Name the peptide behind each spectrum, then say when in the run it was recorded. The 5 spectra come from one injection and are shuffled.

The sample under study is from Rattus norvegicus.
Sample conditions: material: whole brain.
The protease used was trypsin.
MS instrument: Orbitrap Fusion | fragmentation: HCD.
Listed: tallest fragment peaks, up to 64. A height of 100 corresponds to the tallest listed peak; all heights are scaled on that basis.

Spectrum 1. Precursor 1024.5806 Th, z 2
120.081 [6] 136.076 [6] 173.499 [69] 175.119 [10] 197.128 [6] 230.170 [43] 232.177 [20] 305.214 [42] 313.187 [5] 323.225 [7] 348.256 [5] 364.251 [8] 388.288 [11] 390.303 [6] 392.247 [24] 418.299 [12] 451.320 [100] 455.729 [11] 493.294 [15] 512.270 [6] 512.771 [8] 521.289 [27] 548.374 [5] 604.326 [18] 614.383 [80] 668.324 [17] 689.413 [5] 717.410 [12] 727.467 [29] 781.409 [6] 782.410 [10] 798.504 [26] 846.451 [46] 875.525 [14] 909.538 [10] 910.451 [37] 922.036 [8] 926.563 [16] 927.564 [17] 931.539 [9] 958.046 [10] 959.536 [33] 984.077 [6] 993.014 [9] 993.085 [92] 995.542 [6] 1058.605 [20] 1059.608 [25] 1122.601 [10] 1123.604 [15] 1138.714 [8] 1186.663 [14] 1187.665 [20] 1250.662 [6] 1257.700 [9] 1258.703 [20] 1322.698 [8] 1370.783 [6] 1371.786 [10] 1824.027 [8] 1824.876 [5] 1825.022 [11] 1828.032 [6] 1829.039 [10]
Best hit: [TMTpro]-SEM[Oxidation]LEIVQAIYK[TMTpro] [near certain]
Annotated peaks:
120.081 [6] [unknown] 136.076 [6] [Imm-Y] 173.499 [69] [unknown] 175.119 [10] [unknown] 197.128 [6] [unknown] 230.170 [43] [unknown] 232.177 [20] [unknown] 305.214 [42] [tag ion] 313.187 [5] [internal QAI] 323.225 [7] [unknown] 348.256 [5] [unknown] 364.251 [8] [a1] 388.288 [11] [unknown] 390.303 [6] [unknown] 392.247 [24] [b1] 418.299 [12] [unknown] 451.320 [100] [y1] 455.729 [11] [unknown] 493.294 [15] [a2] 512.270 [6] [unknown] 512.771 [8] [unknown] 521.289 [27] [b2] 548.374 [5] [unknown] 604.326 [18] [b3-64] 614.383 [80] [y2] 668.324 [17] [b3] 689.413 [5] [unknown] 717.410 [12] [b4-64] 727.467 [29] [y3] 781.409 [6] [b4] 782.410 [10] [unknown] 798.504 [26] [y4] 846.451 [46] [b5-64] 875.525 [14] [unknown] 909.538 [10] [y5-17] 910.451 [37] [b5] 922.036 [8] [unknown] 926.563 [16] [y5] 927.564 [17] [y5 13C] 931.539 [9] [unknown] 958.046 [10] [unknown] 959.536 [33] [b6-64] 984.077 [6] [unknown] 993.014 [9] [unknown] 993.085 [92] [unknown] 995.542 [6] [unknown] 1058.605 [20] [b7-64] 1059.608 [25] [b7-64 13C] 1122.601 [10] [b7] 1123.604 [15] [unknown] 1138.714 [8] [y7] 1186.663 [14] [b8-64] 1187.665 [20] [b8-64 13C] 1250.662 [6] [b8] 1257.700 [9] [b9-64] 1258.703 [20] [unknown] 1322.698 [8] [unknown] 1370.783 [6] [b10-64] 1371.786 [10] [b10-64 13C] 1824.027 [8] [unknown] 1824.876 [5] [unknown] 1825.022 [11] [unknown] 1828.032 [6] [unknown] 1829.039 [10] [unknown]
Elution time: 89.9 minutes

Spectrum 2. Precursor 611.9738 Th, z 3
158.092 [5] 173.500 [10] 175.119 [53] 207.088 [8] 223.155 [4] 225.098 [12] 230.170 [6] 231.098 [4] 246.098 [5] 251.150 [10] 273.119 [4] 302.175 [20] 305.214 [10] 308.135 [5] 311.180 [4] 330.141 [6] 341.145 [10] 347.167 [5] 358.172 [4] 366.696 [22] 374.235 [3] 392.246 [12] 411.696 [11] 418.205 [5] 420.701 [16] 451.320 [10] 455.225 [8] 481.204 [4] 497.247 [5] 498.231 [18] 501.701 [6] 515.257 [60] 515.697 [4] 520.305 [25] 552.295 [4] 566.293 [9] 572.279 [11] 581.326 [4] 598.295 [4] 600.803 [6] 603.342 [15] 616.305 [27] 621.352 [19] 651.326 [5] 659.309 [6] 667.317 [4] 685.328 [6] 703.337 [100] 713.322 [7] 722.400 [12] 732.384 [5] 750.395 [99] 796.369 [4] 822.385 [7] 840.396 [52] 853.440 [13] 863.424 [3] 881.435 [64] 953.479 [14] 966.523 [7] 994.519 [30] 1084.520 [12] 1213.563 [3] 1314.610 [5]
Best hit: [TMTpro]-SQTEMLHSTPAGDR [near certain]
Annotated peaks:
158.092 [5] [y1-17] 173.500 [10] [unknown] 175.119 [53] [y1] 207.088 [8] [internal HS-18] 223.155 [4] [internal LH-28] 225.098 [12] [internal HS] 230.170 [6] [unknown] 231.098 [4] [internal TE] 246.098 [5] [unknown] 251.150 [10] [internal LH] 273.119 [4] [y2-17] 302.175 [20] [unknown] 305.214 [10] [tag ion] 308.135 [5] [unknown] 311.180 [4] [unknown] 330.141 [6] [y3-17] 341.145 [10] [internal PAGD] 347.167 [5] [y3] 358.172 [4] [unknown] 366.696 [22] [unknown] 374.235 [3] [unknown] 392.246 [12] [b1] 411.696 [11] [y8-18(2+)] 418.205 [5] [y4] 420.701 [16] [y8(2+)] 451.320 [10] [unknown] 455.225 [8] [unknown] 481.204 [4] [unknown] 497.247 [5] [y5-18] 498.231 [18] [y5-17] 501.701 [6] [unknown] 515.257 [60] [y5] 515.697 [4] [unknown] 520.305 [25] [b2] 552.295 [4] [unknown] 566.293 [9] [b7(2+)] 572.279 [11] [unknown] 581.326 [4] [unknown] 598.295 [4] [y6-18] 600.803 [6] [b8-18(2+)] 603.342 [15] [b3-18] 616.305 [27] [y6] 621.352 [19] [b3] 651.326 [5] [b9-18(2+)] 659.309 [6] [unknown] 667.317 [4] [unknown] 685.328 [6] [y7-18] 703.337 [100] [y7] 713.322 [7] [y13-17(2+)] 722.400 [12] [a4] 732.384 [5] [b4-18] 750.395 [99] [b4] 796.369 [4] [unknown] 822.385 [7] [y8-18] 840.396 [52] [y8] 853.440 [13] [a5] 863.424 [3] [b5-18] 881.435 [64] [b5] 953.479 [14] [y9] 966.523 [7] [a6] 994.519 [30] [b6] 1084.520 [12] [y10] 1213.563 [3] [y11] 1314.610 [5] [y12]
Elution time: 22.1 minutes

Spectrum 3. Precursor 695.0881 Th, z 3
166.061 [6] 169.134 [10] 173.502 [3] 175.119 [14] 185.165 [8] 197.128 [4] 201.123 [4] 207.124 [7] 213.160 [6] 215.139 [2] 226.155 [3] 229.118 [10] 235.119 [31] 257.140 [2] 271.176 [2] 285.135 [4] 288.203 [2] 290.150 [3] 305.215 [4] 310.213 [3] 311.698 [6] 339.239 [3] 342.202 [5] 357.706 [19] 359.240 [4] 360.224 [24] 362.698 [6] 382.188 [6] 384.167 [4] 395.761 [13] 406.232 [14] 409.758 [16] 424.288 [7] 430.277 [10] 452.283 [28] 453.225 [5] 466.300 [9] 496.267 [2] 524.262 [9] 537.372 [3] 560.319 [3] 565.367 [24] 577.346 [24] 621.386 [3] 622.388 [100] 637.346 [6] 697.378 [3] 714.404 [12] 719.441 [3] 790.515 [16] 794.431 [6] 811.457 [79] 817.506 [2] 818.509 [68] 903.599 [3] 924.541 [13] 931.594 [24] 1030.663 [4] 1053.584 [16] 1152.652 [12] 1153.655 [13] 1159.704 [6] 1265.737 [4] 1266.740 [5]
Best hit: [TMTpro]-FLGPVIVEIPHFAALR [very likely]
Annotated peaks:
166.061 [6] [unknown] 169.134 [10] [internal PV-28] 173.502 [3] [unknown] 175.119 [14] [y1] 185.165 [8] [internal VI-28] 197.128 [4] [internal PV] 201.123 [4] [internal VE-28] 207.124 [7] [internal PH-28] 213.160 [6] [internal VI] 215.139 [2] [unknown] 226.155 [3] [unknown] 229.118 [10] [internal VE] 235.119 [31] [internal PH] 257.140 [2] [internal HF-28] 271.176 [2] [y2-17] 285.135 [4] [internal HF] 288.203 [2] [y2] 290.150 [3] [internal FAA] 305.215 [4] [tag ion] 310.213 [3] [internal PVI] 311.698 [6] [unknown] 339.239 [3] [unknown] 342.202 [5] [internal IVE] 357.706 [19] [y6(2+)] 359.240 [4] [y3] 360.224 [24] [unknown] 362.698 [6] [unknown] 382.188 [6] [internal PHF] 384.167 [4] [unknown] 395.761 [13] [unknown] 406.232 [14] [y7(2+)] 409.758 [16] [unknown] 424.288 [7] [a1] 430.277 [10] [y4] 452.283 [28] [b1] 453.225 [5] [internal PHFA] 466.300 [9] [unknown] 496.267 [2] [unknown] 524.262 [9] [internal PHFAA] 537.372 [3] [a2] 560.319 [3] [y5-17] 565.367 [24] [b2] 577.346 [24] [y5] 621.386 [3] [unknown] 622.388 [100] [b3] 637.346 [6] [internal PHFAAL] 697.378 [3] [y6-17] 714.404 [12] [y6] 719.441 [3] [b4] 790.515 [16] [a5] 794.431 [6] [y7-17] 811.457 [79] [y7] 817.506 [2] [unknown] 818.509 [68] [b5] 903.599 [3] [a6] 924.541 [13] [y8] 931.594 [24] [b6] 1030.663 [4] [b7] 1053.584 [16] [y9] 1152.652 [12] [y10] 1153.655 [13] [y10 13C] 1159.704 [6] [b8] 1265.737 [4] [y11] 1266.740 [5] [y11 13C]
Elution time: 97.7 minutes

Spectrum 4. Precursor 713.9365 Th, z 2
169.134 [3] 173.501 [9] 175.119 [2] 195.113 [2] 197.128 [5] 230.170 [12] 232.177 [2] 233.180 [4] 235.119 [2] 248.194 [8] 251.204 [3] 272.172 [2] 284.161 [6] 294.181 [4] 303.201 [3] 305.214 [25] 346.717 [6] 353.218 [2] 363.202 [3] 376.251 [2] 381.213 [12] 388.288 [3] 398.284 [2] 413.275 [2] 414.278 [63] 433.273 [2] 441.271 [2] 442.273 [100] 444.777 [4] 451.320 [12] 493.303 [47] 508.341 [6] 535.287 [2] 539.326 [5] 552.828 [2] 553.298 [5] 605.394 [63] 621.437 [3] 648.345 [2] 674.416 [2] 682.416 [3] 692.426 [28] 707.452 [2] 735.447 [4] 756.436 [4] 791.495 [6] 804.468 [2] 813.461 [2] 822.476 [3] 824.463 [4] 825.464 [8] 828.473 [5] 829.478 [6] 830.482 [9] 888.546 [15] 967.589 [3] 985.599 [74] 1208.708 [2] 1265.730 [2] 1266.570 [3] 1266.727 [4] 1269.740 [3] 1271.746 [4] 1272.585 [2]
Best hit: [TMTpro]-HPPVSPGK[TMTpro] [near certain]
Annotated peaks:
169.134 [3] [internal PV-28] 173.501 [9] [unknown] 175.119 [2] [unknown] 195.113 [2] [internal PP] 197.128 [5] [internal PV] 230.170 [12] [unknown] 232.177 [2] [unknown] 233.180 [4] [unknown] 235.119 [2] [unknown] 248.194 [8] [unknown] 251.204 [3] [unknown] 272.172 [2] [unknown] 284.161 [6] [internal PVS] 294.181 [4] [internal PPV] 303.201 [3] [unknown] 305.214 [25] [tag ion] 346.717 [6] [y4(2+)] 353.218 [2] [unknown] 363.202 [3] [unknown] 376.251 [2] [unknown] 381.213 [12] [internal PPVS] 388.288 [3] [unknown] 398.284 [2] [unknown] 413.275 [2] [unknown] 414.278 [63] [a1] 433.273 [2] [unknown] 441.271 [2] [unknown] 442.273 [100] [b1] 444.777 [4] [y6(2+)] 451.320 [12] [y1] 493.303 [47] [y7(2+)] 508.341 [6] [y2] 535.287 [2] [internal PPVSPG] 539.326 [5] [b2] 552.828 [2] [unknown] 553.298 [5] [unknown] 605.394 [63] [y3] 621.437 [3] [unknown] 648.345 [2] [unknown] 674.416 [2] [y4-18] 682.416 [3] [unknown] 692.426 [28] [y4] 707.452 [2] [a4] 735.447 [4] [b4] 756.436 [4] [unknown] 791.495 [6] [y5] 804.468 [2] [b5-18] 813.461 [2] [unknown] 822.476 [3] [b5] 824.463 [4] [unknown] 825.464 [8] [unknown] 828.473 [5] [unknown] 829.478 [6] [unknown] 830.482 [9] [unknown] 888.546 [15] [y6] 967.589 [3] [y7-18] 985.599 [74] [y7] 1208.708 [2] [unknown] 1265.730 [2] [unknown] 1266.570 [3] [unknown] 1266.727 [4] [unknown] 1269.740 [3] [unknown] 1271.746 [4] [unknown] 1272.585 [2] [unknown]
Elution time: 21.5 minutes

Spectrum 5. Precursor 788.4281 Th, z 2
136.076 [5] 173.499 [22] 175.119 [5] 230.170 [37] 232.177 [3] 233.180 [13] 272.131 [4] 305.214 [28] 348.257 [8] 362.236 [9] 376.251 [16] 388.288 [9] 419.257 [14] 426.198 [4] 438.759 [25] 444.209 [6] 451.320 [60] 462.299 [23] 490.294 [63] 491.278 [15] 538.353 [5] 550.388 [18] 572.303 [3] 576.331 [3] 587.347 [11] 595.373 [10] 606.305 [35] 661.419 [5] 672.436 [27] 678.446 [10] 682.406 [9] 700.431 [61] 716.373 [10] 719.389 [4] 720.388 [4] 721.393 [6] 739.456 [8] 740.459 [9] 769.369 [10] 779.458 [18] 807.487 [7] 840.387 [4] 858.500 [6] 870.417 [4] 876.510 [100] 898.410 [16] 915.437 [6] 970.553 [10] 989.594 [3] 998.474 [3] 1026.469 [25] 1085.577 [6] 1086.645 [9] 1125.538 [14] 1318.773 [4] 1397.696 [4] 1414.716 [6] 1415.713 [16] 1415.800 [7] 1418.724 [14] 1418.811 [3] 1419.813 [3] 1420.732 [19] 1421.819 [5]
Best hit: [TMTpro]-ADDYEQVK[TMTpro] [near certain]
Annotated peaks:
136.076 [5] [Imm-Y] 173.499 [22] [unknown] 175.119 [5] [unknown] 230.170 [37] [unknown] 232.177 [3] [unknown] 233.180 [13] [unknown] 272.131 [4] [unknown] 305.214 [28] [tag ion] 348.257 [8] [a1] 362.236 [9] [unknown] 376.251 [16] [b1] 388.288 [9] [unknown] 419.257 [14] [unknown] 426.198 [4] [unknown] 438.759 [25] [unknown] 444.209 [6] [unknown] 451.320 [60] [y1] 462.299 [23] [unknown] 490.294 [63] [unknown] 491.278 [15] [b2] 538.353 [5] [unknown] 550.388 [18] [y2] 572.303 [3] [unknown] 576.331 [3] [unknown] 587.347 [11] [unknown] 595.373 [10] [unknown] 606.305 [35] [b3] 661.419 [5] [y3-17] 672.436 [27] [unknown] 678.446 [10] [y3] 682.406 [9] [unknown] 700.431 [61] [unknown] 716.373 [10] [unknown] 719.389 [4] [unknown] 720.388 [4] [unknown] 721.393 [6] [unknown] 739.456 [8] [unknown] 740.459 [9] [unknown] 769.369 [10] [b4] 779.458 [18] [unknown] 807.487 [7] [y4] 840.387 [4] [unknown] 858.500 [6] [unknown] 870.417 [4] [a5] 876.510 [100] [unknown] 898.410 [16] [b5] 915.437 [6] [unknown] 970.553 [10] [y5] 989.594 [3] [unknown] 998.474 [3] [a6] 1026.469 [25] [b6] 1085.577 [6] [y6] 1086.645 [9] [unknown] 1125.538 [14] [b7] 1318.773 [4] [unknown] 1397.696 [4] [unknown] 1414.716 [6] [unknown] 1415.713 [16] [unknown] 1415.800 [7] [unknown] 1418.724 [14] [unknown] 1418.811 [3] [unknown] 1419.813 [3] [unknown] 1420.732 [19] [unknown] 1421.819 [5] [unknown]
Elution time: 31.4 minutes